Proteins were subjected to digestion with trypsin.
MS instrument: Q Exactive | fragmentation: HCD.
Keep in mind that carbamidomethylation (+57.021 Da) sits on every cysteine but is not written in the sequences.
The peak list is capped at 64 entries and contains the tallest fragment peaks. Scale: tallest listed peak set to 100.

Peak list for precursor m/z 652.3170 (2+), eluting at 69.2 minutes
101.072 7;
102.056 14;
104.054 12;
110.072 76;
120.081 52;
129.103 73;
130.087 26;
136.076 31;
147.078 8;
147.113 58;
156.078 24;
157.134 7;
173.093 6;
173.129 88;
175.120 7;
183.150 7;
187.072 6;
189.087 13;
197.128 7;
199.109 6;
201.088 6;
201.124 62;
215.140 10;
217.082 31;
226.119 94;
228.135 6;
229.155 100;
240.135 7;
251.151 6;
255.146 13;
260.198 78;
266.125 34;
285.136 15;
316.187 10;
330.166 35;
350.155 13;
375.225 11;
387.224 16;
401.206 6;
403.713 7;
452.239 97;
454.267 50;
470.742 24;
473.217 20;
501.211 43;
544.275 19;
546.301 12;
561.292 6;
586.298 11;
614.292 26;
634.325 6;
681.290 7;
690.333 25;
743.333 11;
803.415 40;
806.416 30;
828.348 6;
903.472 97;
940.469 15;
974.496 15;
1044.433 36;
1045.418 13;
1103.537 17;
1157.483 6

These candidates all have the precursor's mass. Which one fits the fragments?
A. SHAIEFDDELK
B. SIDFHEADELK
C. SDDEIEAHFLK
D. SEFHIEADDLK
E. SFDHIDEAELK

Option D.

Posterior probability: 0.99
Peak labels:
  260.198 y2
  110.072 imm(H)
  129.103 y1-H2O
  147.113 y1
  120.081 imm(F)
  501.211 b4
  803.415 y7
  1044.433 b9
  217.082 b2
  130.087 y1-NH3
  614.292 b5
  690.333 y6
  470.742 y8²⁺
  473.217 a4
  544.275 y9²⁺
  940.469 y8
  102.056 imm(E)
  189.087 a2
  375.225 y3
  586.298 a5
  743.333 b6
  561.292 y5